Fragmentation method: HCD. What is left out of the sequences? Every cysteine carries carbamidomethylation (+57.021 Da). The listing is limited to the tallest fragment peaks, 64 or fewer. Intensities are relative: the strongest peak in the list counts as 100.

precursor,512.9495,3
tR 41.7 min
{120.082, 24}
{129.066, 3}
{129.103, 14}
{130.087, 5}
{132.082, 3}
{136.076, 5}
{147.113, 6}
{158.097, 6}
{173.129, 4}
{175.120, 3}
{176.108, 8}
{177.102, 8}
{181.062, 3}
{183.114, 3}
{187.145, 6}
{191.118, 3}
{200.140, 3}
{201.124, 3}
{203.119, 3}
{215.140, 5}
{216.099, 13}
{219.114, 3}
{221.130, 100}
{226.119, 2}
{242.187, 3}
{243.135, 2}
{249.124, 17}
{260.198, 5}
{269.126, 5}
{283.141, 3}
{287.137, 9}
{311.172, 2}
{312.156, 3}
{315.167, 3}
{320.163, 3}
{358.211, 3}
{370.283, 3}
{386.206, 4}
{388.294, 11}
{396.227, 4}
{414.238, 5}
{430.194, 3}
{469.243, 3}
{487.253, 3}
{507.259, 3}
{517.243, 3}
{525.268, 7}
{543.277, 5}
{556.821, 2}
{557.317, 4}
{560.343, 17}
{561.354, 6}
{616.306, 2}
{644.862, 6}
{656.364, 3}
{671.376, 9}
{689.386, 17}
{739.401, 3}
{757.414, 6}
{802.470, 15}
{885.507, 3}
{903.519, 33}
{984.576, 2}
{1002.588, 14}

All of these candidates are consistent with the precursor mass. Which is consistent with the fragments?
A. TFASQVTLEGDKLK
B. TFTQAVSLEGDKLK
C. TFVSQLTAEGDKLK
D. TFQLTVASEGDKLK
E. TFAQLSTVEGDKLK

Option: A; peptide: TFASQVTLEGDKLK. A count of matched b and y ions gives 11 for A, 8 for B, 7 for C, 7 for D and 8 for E.

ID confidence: 99%
Assignments: 147.113 [y1]; 260.198 [y2]; 388.294 [y3]; 560.343 [y5]; 689.386 [y6]; 802.470 [y7]; 903.519 [y8]; 1002.588 [y9]; 644.862 [y12(2+)]; 249.124 [b2]; 320.163 [b3]; 129.103 [y1-H2O]; 130.087 [y1-NH3]; 242.187 [y2-H2O]; 370.283 [y3-H2O]; 671.376 [y6-H2O]; 885.507 [y8-H2O]; 984.576 [y9-H2O]; 556.821 [y10-H2O(2+)]; 557.317 [y10-NH3(2+)]; 517.243 [b5-H2O]; 616.306 [b6-H2O]; 221.130 [a2]; 173.129 [internal VT-CO]; 183.114 [internal VT-H2O]; 187.145 [internal TL-CO]; 191.118 [internal FA-CO]; 201.124 [internal VT]; 215.140 [internal TL]; 216.099 [internal SQ]; 219.114 [internal FA]; 243.135 [internal LE]; 269.126 [internal ASQ-H2O]; 287.137 [internal ASQ]; 315.167 [internal SQV]; 386.206 [internal ASQV]; 414.238 [internal GDKL]; 430.194 [internal EGDK]; 120.082 [F immonium]